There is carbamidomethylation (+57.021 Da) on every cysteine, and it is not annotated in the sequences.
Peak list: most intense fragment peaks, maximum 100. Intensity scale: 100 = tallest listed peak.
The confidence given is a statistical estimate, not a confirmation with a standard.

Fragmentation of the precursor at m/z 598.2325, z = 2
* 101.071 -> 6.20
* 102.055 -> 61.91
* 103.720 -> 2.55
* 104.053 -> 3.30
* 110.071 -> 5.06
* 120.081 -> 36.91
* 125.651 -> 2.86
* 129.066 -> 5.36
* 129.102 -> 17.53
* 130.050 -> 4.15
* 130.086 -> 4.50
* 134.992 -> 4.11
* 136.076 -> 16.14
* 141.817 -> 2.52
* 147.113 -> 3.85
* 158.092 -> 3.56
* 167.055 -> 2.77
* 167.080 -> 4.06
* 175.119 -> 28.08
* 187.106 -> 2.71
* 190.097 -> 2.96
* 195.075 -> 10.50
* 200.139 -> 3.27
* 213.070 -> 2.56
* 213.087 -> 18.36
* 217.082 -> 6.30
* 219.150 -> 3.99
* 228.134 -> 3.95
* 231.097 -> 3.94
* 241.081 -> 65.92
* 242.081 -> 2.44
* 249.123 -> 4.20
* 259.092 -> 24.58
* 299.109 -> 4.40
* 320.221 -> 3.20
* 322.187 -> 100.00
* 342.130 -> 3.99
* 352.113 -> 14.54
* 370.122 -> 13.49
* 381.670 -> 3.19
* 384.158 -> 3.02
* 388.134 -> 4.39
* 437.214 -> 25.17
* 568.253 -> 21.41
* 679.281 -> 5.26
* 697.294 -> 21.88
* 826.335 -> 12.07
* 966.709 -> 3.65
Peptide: [Gln->pyro-Glu]-QEEEEMDFR (confidence 0.99)
Molecular formula: C49H70N12O21S
Precursor error: +0.4 ppm
Bonds covered: 7 of 8
Protein match: RAC-alpha serine/threonine-protein kinase (AKT1, P31749)
Location: 113-121
Organism: Homo sapiens
Observed mass: 1194.450 Da
Residues the ladder does not order: Q1-E2
What each peak is:
m/z 322.187: y2
m/z 241.081: b2
m/z 102.055: imm(E)
m/z 120.081: imm(F)
m/z 175.119: y1
m/z 437.214: y3
m/z 259.092: EE internal
m/z 697.294: y5
m/z 568.253: y4
m/z 213.087: a2
m/z 352.113: b3-H2O
m/z 370.122: b3
m/z 826.335: y6
m/z 101.071: imm(Q)
m/z 679.281: y5-H2O
m/z 388.134: EEE internal
m/z 342.130: a3
m/z 231.097: EE-CO internal
m/z 158.092: y1-NH3
m/z 104.053: imm(M)

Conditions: The sample material stems from Homo sapiens. Sample conditions: run type: fraction series; material: post-mortem brain tissue; clinical group: dementia; fraction: ERLIC fraction 21. Proteolysis: trypsin. Which fragmentation method? HCD.